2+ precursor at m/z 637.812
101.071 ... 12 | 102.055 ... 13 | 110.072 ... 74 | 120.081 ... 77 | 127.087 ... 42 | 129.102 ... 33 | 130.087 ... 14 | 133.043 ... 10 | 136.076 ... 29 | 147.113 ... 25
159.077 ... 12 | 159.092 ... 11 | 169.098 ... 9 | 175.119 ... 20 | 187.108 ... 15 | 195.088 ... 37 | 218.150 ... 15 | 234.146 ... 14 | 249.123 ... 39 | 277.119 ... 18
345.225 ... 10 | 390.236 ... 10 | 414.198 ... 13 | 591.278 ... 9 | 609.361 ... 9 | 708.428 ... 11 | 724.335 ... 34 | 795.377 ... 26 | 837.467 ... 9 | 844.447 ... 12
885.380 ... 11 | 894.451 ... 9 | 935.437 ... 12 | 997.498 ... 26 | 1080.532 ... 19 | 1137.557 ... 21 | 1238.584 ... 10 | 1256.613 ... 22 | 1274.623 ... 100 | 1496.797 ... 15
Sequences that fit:
- HGWLDFETAAK (prob. 99%)
Modifications: none
Theoretical neutral mass: 1273.6091 Da
Bond coverage: 6 of 10
Protein match: Serine--tRNA ligase (serS, Q9I0M6)
Protein positions: 146-156
Organism: Pseudomonas aeruginosa
Residues the ladder does not order: L4-E7, T8-A9
Ions assigned:
101.071 ... 12 "unknown" | 102.055 ... 13 "immonium E" | 110.072 ... 74 "immonium H" | 120.081 ... 77 "immonium F" | 127.087 ... 42 "unknown" | 129.102 ... 33 "y1-H2O" | 130.087 ... 14 "y1-NH3" | 133.043 ... 10 "unknown" | 136.076 ... 29 "unknown" | 147.113 ... 25 "y1"
159.077 ... 12 "unknown" | 159.092 ... 11 "immonium W" | 169.098 ... 9 "unknown" | 175.119 ... 20 "unknown" | 187.108 ... 15 "unknown" | 195.088 ... 37 "b2" | 218.150 ... 15 "y2" | 234.146 ... 14 "unknown" | 249.123 ... 39 "unknown" | 277.119 ... 18 "unknown"
345.225 ... 10 "unknown" | 390.236 ... 10 "y4" | 414.198 ... 13 "unknown" | 591.278 ... 9 "unknown" | 609.361 ... 9 "unknown" | 708.428 ... 11 "unknown" | 724.335 ... 34 "unknown" | 795.377 ... 26 "unknown" | 837.467 ... 9 "unknown" | 844.447 ... 12 "unknown"
885.380 ... 11 "b7" | 894.451 ... 9 "y8" | 935.437 ... 12 "unknown" | 997.498 ... 26 "unknown" | 1080.532 ... 19 "y9" | 1137.557 ... 21 "y10" | 1238.584 ... 10 "unknown" | 1256.613 ... 22 "unknown" | 1274.623 ... 100 "p" | 1496.797 ... 15 "unknown"

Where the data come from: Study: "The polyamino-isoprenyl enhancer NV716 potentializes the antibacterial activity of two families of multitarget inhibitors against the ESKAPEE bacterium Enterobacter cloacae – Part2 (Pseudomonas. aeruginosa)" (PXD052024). In terms of species, the sample is from Pseudomonas aeruginosa BWHPSA046. Sample details: strain: PAO1; material: total cell lysate; extract: streptavidin enrichment of desthiobiotin-clicked proteins. The peptides result from digestion with trypsin. Source instrument: Q Exactive Plus. Peaks come from MaxQuant's processed lists, in which most multiply charged fragments are given as 1+.